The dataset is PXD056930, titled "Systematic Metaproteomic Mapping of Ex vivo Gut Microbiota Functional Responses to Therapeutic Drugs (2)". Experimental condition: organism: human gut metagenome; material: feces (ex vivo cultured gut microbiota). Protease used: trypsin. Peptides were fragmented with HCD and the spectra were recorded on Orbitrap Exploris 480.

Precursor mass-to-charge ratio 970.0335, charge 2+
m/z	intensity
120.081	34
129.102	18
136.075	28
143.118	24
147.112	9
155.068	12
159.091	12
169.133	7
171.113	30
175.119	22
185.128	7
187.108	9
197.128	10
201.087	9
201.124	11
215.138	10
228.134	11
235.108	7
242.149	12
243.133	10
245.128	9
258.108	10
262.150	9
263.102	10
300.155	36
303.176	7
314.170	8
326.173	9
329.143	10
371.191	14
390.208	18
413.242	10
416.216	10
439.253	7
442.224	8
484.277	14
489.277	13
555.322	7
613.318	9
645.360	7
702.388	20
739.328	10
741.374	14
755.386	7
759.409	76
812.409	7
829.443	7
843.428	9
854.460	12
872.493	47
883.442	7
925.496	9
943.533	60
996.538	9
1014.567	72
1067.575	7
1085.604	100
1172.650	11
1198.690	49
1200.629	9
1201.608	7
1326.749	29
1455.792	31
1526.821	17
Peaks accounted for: {"175.119": "y1 +R", "262.150": "y2 +S", "390.208": "y4 +GA", "489.277": "y5 +V", "645.360": "y7 +GV", "702.388": "y8 +G", "759.409": "y9 +G", "872.493": "y10 +L", "943.533": "y11 +A", "1014.567": "y12 +A", "1085.604": "y13 +A", "1198.690": "y14 +L", "1326.749": "y15 +Q", "1455.792": "y16 +E", "1526.821": "y17 +A", "171.113": "b2 +GI", "300.155": "b3 +E", "413.242": "b4 +L", "484.277": "b5 +A", "613.318": "b6 +E", "741.374": "b7 +Q", "854.460": "b8 +L", "925.496": "b9 +A", "996.538": "b10 +A", "1067.575": "b11 +A", "143.118": "a2", "185.128": "int LA", "201.087": "int AE", "215.138": "int IE-CO", "228.134": "int LGG", "242.149": "int QL", "243.133": "int IE", "258.108": "int EQ", "314.170": "int ELA", "329.143": "int AEQ", "371.191": "int EQL"}
First choice: GIELAEQLAAALGGGVVGASR
Match confidence: 0.99
Chemical formula: C83H143N25O28 | Monoisotopic mass: 1938.0534 Da | Error: -0.5 ppm | Explained intensity: 74% | Cleavages seen: 17 of 20 | Measured neutral mass: 1938.052 Da | Stretches of unproven order: G1-I2, G15-V16, G18-A19